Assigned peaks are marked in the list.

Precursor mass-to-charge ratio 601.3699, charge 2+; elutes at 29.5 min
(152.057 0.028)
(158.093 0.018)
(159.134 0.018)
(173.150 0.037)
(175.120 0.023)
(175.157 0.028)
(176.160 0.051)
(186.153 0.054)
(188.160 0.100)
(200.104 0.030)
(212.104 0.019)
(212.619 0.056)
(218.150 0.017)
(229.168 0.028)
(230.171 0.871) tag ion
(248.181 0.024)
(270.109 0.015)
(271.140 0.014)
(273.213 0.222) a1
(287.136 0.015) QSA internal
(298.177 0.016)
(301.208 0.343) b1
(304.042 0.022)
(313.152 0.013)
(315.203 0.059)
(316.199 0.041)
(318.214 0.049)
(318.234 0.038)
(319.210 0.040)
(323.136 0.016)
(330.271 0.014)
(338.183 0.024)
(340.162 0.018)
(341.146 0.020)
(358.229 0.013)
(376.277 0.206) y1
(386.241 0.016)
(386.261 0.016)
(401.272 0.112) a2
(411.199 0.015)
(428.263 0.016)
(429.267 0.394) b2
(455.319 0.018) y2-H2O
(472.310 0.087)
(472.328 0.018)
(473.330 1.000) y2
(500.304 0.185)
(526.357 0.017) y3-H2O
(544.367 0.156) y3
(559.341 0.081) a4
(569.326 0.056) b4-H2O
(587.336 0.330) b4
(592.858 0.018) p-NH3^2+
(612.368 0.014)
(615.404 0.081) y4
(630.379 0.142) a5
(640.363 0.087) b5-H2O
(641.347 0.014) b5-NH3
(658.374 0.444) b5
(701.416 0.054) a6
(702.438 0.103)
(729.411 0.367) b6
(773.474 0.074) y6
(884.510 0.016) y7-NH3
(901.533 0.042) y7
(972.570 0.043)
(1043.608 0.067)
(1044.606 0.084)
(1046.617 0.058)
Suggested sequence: [+229.1629]-AQSAAAPK[+229.1629]
Reliability: 0.45
Other possibilities: [+229.1629]-AQASAPAK[+229.1629] (confidence 0.25); [+229.1629]-AQSAAPAK[+229.1629] (confidence 0.05); something unlisted (confidence 0.25)
The order of two neighbouring residues is in doubt.

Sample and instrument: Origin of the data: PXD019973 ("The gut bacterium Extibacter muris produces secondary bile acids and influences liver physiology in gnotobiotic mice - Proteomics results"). The sample analysed here came from Mus musculus. Sample details: material: liver. The proteins underwent trypsin digestion. Spectra from Q Exactive HF.